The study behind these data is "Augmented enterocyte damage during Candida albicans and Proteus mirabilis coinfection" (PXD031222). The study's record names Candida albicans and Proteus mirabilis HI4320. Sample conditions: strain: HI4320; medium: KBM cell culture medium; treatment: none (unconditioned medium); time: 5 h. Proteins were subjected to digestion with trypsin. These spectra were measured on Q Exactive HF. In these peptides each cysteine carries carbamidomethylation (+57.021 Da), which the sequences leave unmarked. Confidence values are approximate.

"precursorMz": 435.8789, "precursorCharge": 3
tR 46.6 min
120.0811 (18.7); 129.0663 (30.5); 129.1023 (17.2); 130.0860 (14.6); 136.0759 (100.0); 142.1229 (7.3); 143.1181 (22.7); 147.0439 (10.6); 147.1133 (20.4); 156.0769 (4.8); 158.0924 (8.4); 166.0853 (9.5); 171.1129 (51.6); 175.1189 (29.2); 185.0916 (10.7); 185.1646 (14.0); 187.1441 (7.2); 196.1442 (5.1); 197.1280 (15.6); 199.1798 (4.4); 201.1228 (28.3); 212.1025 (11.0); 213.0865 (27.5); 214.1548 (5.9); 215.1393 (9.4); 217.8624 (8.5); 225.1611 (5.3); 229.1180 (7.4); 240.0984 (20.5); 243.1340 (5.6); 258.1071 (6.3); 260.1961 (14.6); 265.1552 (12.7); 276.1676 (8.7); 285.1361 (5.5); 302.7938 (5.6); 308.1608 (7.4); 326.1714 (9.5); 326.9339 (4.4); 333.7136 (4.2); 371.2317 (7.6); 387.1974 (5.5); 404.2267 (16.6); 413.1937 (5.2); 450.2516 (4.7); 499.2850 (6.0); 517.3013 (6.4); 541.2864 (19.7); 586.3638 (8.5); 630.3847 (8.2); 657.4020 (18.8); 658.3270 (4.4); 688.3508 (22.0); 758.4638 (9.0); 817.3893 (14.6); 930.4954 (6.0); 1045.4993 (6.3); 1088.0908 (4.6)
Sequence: YPDIEFHQTR (very strong)
Error: -0.1 ppm | Cleavages seen: 8 of 9 | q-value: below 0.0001 | From protein: Peptide chain release factor 3 (prfC, B4EWB0) | Residues: 518-527 | Measured neutral mass: 1304.615 Da
Interpreted peaks:
mz,ion
120.08,immonium F
136.08,immonium Y
158.09,y1-NH3
175.12,y1
276.17,y2
326.17,internal PDI
387.20,y3-NH3
404.23,y3
413.19,internal FHQ
541.29,y4
688.35,y5
817.39,y6
930.50,y7
1045.50,y8